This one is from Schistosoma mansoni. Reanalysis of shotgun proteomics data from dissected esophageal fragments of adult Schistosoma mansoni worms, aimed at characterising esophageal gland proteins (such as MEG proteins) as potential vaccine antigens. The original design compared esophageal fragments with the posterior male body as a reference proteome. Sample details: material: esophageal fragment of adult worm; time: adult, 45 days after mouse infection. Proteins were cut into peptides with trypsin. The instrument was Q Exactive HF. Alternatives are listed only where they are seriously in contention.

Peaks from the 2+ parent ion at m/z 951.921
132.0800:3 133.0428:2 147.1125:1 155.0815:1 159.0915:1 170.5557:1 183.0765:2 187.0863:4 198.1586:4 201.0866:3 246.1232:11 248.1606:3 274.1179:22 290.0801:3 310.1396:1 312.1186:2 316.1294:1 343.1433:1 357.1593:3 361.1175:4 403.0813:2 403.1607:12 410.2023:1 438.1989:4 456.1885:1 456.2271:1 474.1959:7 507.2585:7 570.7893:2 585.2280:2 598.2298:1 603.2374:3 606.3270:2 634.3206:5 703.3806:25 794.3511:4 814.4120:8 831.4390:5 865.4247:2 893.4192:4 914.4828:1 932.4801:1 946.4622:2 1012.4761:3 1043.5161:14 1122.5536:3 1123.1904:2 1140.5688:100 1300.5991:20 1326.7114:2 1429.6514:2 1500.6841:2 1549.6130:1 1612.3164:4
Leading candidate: SWEAEC[Carbamidomethyl]PPDQPVC[Carbamidomethyl]VTK, almost certain
Modifications: carbamidomethylation on C6 and carbamidomethylation on C13 | Elemental formula: C81H123N21O28S2 | Theoretical neutral mass: 1901.8288 Da | Protein's organism: Schistosoma mansoni | Observed mass: 1901.827 Da | Order not fixed by the main ion series: S1-W2, C13-V14
Fragment ions:
133.0428  immonium C(cam)
147.1125  y1
159.0915  immonium W
183.0765  int EA-H2O
201.0866  int EA
246.1232  a2
248.1606  y2
274.1179  b2
290.0801  int EC[Carbamidomethyl]
310.1396  int PPD
316.1294  int WE
357.1593  int PVC[Carbamidomethyl]
361.1175  int AEC[Carbamidomethyl]
403.1607  b3
438.1989  int PPDQ
456.1885  b4-H2O
456.2271  int PVC[Carbamidomethyl]V
474.1959  b4
507.2585  y4
570.7893  y10++
585.2280  b5-H2O
603.2374  b5
606.3270  y5
634.3206  int PPDQPV
703.3806  y6
814.4120  y7-NH3
831.4390  y7
946.4622  y8
1043.5161  y9
1122.5536  y10-H2O
1140.5688  y10
1300.5991  y11
1429.6514  y12
1500.6841  y13